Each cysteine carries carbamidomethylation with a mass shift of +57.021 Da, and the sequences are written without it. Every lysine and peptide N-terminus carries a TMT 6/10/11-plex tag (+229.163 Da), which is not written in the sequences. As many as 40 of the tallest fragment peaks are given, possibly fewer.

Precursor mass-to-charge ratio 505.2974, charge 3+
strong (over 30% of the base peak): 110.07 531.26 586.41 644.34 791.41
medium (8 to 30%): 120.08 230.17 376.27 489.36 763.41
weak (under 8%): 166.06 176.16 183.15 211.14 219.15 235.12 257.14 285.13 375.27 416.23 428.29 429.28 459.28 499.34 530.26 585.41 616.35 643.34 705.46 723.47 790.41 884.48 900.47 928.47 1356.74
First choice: GEDLFHPLK (very high, 99%)
PTMs: only the fixed ones
Elemental formula: C65[13C]8H114N14[15N]2O18
Intensity explained: 95%
Bonds covered: 7 of 8
Source protein: Uncharacterized protein (NEMVEDRAFT_v1g118966, A7SHV1)
Protein's organism: Nematostella vectensis
Observed mass: 1512.870 Da
Residues whose order the peaks leave open: G1-E2
Interpreted peaks:
- y1, 376.27
- y2, 489.36
- y3, 586.41
- y4, 723.47
- b2, 416.23
- b3, 531.26
- b4, 644.34
- b5, 791.41
- b6, 928.47
- y4-H2O, 705.46
- a4, 616.35
- a5, 763.41
- a6, 900.47
- int PL-CO, 183.15
- int PL, 211.14
- int HP, 235.12
- int FH-CO, 257.14
- int FH, 285.13
- immonium H, 110.07
- immonium F, 120.08
- whole tag, 230.17

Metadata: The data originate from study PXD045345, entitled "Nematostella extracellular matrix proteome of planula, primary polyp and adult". Derived from Nematostella vectensis. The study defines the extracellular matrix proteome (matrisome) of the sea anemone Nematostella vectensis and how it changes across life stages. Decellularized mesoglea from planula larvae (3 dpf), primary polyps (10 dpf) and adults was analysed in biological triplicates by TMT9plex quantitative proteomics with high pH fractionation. Conditions of this sample: material: decellularized mesoglea (extracellular matrix). The digestion used trypsin. Instrument | Q Exactive.